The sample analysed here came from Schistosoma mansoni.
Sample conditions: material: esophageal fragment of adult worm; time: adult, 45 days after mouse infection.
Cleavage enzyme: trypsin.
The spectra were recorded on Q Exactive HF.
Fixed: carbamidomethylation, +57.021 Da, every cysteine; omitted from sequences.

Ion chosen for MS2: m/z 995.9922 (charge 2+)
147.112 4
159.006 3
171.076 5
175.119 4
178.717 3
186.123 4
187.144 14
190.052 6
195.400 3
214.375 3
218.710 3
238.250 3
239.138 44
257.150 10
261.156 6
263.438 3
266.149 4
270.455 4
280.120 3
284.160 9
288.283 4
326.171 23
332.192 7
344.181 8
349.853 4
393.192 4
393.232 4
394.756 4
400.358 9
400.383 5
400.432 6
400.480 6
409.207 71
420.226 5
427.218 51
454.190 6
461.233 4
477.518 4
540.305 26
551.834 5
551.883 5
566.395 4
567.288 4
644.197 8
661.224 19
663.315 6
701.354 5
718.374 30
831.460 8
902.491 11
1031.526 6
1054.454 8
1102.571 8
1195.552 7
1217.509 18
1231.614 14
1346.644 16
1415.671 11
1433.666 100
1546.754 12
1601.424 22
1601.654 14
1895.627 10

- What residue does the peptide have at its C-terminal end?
  Lysine, K.

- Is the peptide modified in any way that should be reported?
  Yes, it has acetylation on the N-terminus.

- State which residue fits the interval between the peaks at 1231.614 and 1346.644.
  The match is aspartate (D): gap 115.030, residue mass 115.027.

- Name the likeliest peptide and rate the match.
  [+42.0106]-TLSTISDEAEALKEEANK
Confidence: confident
Other possibilities: none close

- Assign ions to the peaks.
  y1 = 147.112; y2 = 261.156; y3 = 332.192; y4 = 461.233; y6 = 718.374; y7 = 831.460; y8 = 902.491; y9 = 1031.526; y10 = 1102.571; y11 = 1231.614; y12 = 1346.644; y13 = 1433.666; y14 = 1546.754; b2 = 257.150; b3 = 344.181; b13++ = 701.354; y13-H2O = 1415.671; b2-H2O = 239.138; b3-H2O = 326.171; b4-H2O = 427.218; b5-H2O = 540.305

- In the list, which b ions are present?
  b2, b3 and b13.

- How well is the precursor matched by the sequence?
  With a calculated m/z of 995.9944, the error comes to -2.2 ppm.